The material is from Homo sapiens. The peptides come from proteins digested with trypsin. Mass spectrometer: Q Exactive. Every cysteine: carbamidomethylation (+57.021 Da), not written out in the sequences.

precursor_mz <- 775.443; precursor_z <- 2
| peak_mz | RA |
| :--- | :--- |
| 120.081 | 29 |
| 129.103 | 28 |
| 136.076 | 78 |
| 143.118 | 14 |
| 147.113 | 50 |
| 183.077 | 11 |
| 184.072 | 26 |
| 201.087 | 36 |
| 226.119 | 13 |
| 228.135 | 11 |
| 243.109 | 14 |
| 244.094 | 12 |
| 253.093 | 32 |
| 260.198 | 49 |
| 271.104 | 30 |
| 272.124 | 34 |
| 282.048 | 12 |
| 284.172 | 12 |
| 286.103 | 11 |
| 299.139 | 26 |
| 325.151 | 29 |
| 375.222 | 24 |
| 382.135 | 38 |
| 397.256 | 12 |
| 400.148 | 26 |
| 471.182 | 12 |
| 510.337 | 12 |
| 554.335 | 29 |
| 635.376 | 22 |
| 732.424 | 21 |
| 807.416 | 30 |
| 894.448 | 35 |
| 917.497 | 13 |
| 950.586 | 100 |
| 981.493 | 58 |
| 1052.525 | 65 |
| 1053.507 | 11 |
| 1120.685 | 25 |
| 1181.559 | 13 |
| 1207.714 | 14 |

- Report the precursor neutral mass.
  1548.871 Da = 2 × (m/z − 1.00728).

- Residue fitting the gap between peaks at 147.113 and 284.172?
  The gap amounts to 137.059; the matching residue is histidine (H) at residue mass 137.059.

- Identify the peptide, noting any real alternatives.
  EAAASGLPLMVIIHK [0.99]

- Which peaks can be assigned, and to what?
  y1 +K = 147.11, y2 +H = 284.17, y3 +I = 397.26, y4 +I = 510.34, y8 = 950.59, y10 +GL = 1120.69, y11 +S = 1207.71, b2 +EA = 201.09, b3 +A = 272.12, y1-H2O = 129.10, b2-H2O = 183.08, b4-H2O = 325.15, int PLMVI = 554.34